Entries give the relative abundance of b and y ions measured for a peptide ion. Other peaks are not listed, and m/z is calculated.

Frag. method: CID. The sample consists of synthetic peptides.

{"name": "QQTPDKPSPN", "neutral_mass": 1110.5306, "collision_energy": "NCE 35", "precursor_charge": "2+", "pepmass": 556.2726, "msms": {"230.114": [0.23, "y2"],"257.124": [0.08, "b2"],"358.172": [0.12, "b3"],"377.690": [0.42, "y7^2"],"414.198": [0.27, "y4"],"428.214": [0.44, "y8^2"],"455.225": [0.17, "b4"],"490.246": [0.31, "b9^2"],"542.293": [0.23, "y5"],"657.320": [0.10, "y6"],"698.347": [0.04, "b6"],"754.373": [1.00, "y7"],"855.421": [0.17, "y8"],"882.432": [0.04, "b8"]}}

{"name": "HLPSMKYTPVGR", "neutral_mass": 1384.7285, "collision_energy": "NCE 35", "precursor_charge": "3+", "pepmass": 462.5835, "msms": {"175.119": [0.01, "y1"],"214.634": [0.09, "y4^2"],"232.140": [0.01, "y2"],"251.150": [0.62, "b2"],"265.158": [0.07, "y5^2"],"331.209": [0.04, "y3"],"346.690": [0.03, "y6^2"],"347.689": [0.03, "b6^2"],"348.203": [0.02, "b3"],"410.737": [0.04, "y7^2"],"428.262": [0.54, "y4"],"429.221": [0.27, "b7^2"],"435.235": [0.05, "b4"],"476.258": [0.01, "y8^2"],"479.744": [0.09, "b8^2"],"519.774": [0.10, "y9^2"],"528.271": [0.02, "b9^2"],"529.309": [0.28, "y5"],"566.276": [0.13, "b5"],"568.300": [1.00, "y10^2"],"577.805": [0.01, "b10^2"],"624.842": [0.18, "y11^2"],"692.373": [0.29, "y6"],"694.370": [0.15, "b6"],"820.468": [0.02, "y7"]}}

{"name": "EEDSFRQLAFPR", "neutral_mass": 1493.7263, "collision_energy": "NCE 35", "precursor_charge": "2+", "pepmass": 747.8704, "msms": {"272.172": [0.04, "y2"],"366.214": [0.02, "y6^2"],"419.240": [0.07, "y3"],"444.264": [0.02, "y7^2"],"490.277": [0.07, "y4"],"517.798": [0.02, "y8^2"],"561.314": [1.00, "y9^2"],"603.361": [0.07, "y5"],"612.288": [0.13, "b10^2"],"618.828": [0.34, "y10^2"],"660.815": [0.03, "b11^2"],"683.349": [0.35, "y11^2"],"731.420": [0.15, "y6"],"764.321": [0.04, "b6"],"892.380": [0.02, "b7"],"1005.464": [0.02, "b8"],"1034.589": [0.01, "y8"],"1076.501": [0.06, "b9"],"1223.569": [0.12, "b10"],"1320.622": [0.03, "b11"]}}

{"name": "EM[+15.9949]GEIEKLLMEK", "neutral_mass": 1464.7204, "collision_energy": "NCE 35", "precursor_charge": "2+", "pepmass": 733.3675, "msms": {"276.155": [0.29, "y2"],"277.085": [0.14, "b2"],"407.196": [0.50, "y3"],"417.189": [0.07, "b7^2"],"502.296": [0.14, "y8^2"],"520.280": [0.43, "y4"],"530.273": [0.14, "b9^2"],"576.233": [0.29, "b5"],"595.328": [0.29, "y10^2"],"633.364": [0.50, "y5"],"660.315": [0.21, "b11^2"],"668.846": [0.57, "y11^2"],"705.276": [1.00, "b6"],"761.459": [0.43, "y6"],"890.502": [0.50, "y7"],"946.455": [0.07, "b8"],"1003.586": [0.64, "y8"],"1059.539": [0.36, "b9"],"1132.628": [0.14, "y9"],"1189.650": [0.57, "y10"],"1190.580": [0.57, "b10"],"1319.622": [0.29, "b11"],"1336.685": [0.14, "y11"]}}

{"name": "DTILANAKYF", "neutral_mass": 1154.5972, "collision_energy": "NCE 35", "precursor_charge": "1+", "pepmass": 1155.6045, "msms": {"443.250": [0.02, "b4"],"457.245": [0.04, "y3"],"514.287": [0.03, "b5"],"528.282": [0.03, "y4"],"628.330": [0.05, "b6"],"642.325": [0.05, "y5"],"699.367": [0.38, "b7"],"713.362": [0.07, "y6"],"826.446": [0.08, "y7"],"827.462": [0.05, "b8"],"939.530": [0.03, "y8"],"990.525": [1.00, "b9"],"1040.578": [0.11, "y9"]}}

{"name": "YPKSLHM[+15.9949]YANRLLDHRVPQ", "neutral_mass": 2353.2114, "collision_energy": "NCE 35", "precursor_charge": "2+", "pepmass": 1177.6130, "msms": {"636.358": [1.00, "y5"],"1006.518": [0.02, "b16^2"],"1047.555": [0.05, "y17^2"],"1056.052": [0.05, "b17^2"],"1718.868": [0.67, "b14"]}}

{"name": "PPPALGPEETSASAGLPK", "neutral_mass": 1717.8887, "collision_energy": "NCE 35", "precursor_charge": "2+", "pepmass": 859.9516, "msms": {"244.166": [0.04, "y2"],"357.250": [0.01, "y3"],"363.203": [0.05, "b4"],"414.271": [0.03, "y4"],"416.232": [0.01, "y9^2"],"476.287": [0.09, "b5"],"485.308": [0.03, "y5"],"533.308": [0.06, "b6"],"545.275": [0.01, "y11^2"],"572.340": [0.04, "y6"],"593.801": [0.03, "y12^2"],"622.312": [0.03, "y13^2"],"643.377": [0.03, "y7"],"678.854": [0.05, "y14^2"],"714.372": [0.06, "y15^2"],"730.409": [0.10, "y8"],"759.404": [0.05, "b8"],"762.899": [0.48, "y16^2"],"811.425": [1.00, "y17^2"],"831.457": [0.08, "y9"],"888.446": [0.05, "b9"],"960.500": [0.05, "y10"],"989.494": [0.02, "b10"],"1076.526": [0.02, "b11"],"1089.542": [0.02, "y11"],"1147.563": [0.02, "b12"],"1186.595": [0.14, "y12"],"1234.595": [0.04, "b13"],"1243.616": [0.21, "y13"],"1305.632": [0.03, "b14"],"1356.701": [0.04, "y14"],"1362.654": [0.06, "b15"],"1427.738": [0.02, "y15"],"1475.738": [0.19, "b16"],"1524.790": [0.10, "y16"]}}